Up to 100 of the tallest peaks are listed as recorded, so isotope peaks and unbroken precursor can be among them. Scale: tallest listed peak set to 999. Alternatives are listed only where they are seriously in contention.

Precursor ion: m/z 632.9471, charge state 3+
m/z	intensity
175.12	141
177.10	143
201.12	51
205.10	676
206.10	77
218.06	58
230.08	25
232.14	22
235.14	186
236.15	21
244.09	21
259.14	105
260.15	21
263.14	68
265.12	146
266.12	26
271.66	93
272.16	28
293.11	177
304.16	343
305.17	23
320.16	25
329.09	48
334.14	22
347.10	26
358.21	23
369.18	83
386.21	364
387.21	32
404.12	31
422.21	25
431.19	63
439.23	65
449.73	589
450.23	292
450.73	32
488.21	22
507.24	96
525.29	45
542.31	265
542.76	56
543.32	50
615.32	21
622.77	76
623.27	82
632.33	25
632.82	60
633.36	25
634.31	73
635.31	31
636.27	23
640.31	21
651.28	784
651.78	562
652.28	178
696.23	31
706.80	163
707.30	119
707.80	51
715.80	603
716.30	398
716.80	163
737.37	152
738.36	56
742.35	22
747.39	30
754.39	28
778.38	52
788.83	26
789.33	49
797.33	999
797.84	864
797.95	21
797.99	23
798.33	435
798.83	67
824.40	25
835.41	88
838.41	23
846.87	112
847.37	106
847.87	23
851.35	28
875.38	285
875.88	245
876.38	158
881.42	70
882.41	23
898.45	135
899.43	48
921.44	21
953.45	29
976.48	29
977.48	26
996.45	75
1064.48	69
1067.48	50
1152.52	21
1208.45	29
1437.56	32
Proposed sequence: FGVYEGC(+57.02)ADGSPDRPGGR [99%]
PTMs: carbamidomethylation on C7; Chemical formula: C79H117N25O28S; Monoisotopic mass: 1895.8221 Da; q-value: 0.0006
Peak identities: 175.12 y1, 232.14 y2, 386.21 y4, 542.31 y5, 271.66 y5^2+, 754.39 y7, 898.45 y9, 449.73 y9^2+, 507.24 y10^2+, 542.76 y11^2+, 622.77 y12^2+, 651.28 y13^2+, 715.80 y14^2+, 797.33 y15^2+, 846.87 y16^2+, 875.38 y17^2+, 205.10 b2, 304.16 b3, 369.18 y4-NH3, 525.29 y5-NH3, 737.37 y7-NH3, 824.40 y8-NH3, 881.42 y9-NH3, 996.45 y10-NH3, 1067.48 y11-NH3, 706.80 y14-H2O^2+, 788.83 y15-NH3^2+, 177.10 a2, 218.06 int GC(+57.02), 235.14 int VY-CO, 244.09 int ADG, 263.14 int VY, 265.12 int YE-CO, 293.11 int YE, 320.16 int GVY, 329.09 int EGC(+57.02)-H2O, 347.10 int EGC(+57.02), 404.12 int GC(+57.02)AD, 206.10 b2 isotope, 236.15 int VY-CO isotope, 266.12 int YE-CO isotope, 272.16 y5^2+ isotope, 305.17 b3 isotope, 450.23 y9^2+ isotope, 450.73 y9^2+ 2nd isotope, 543.32 y5 isotope, 623.27 y12^2+ isotope, 651.78 y13^2+ isotope, 652.28 y13^2+ 2nd isotope, 707.30 y14-H2O^2+ isotope, 707.80 y14-H2O^2+ 2nd isotope, 716.30 y14^2+ isotope, 716.80 y14^2+ 2nd isotope, 738.36 y7-NH3 isotope, 797.84 y15^2+ isotope, 798.33 y15^2+ 2nd isotope, 798.83 y15^2+ 3rd isotope, 847.37 y16^2+ isotope, 847.87 y16^2+ 2nd isotope, 875.88 y17^2+ isotope, 876.38 y17^2+ 2nd isotope, 882.41 y9-NH3 isotope

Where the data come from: The peptides result from digestion with trypsin. Recorded on Q Exactive.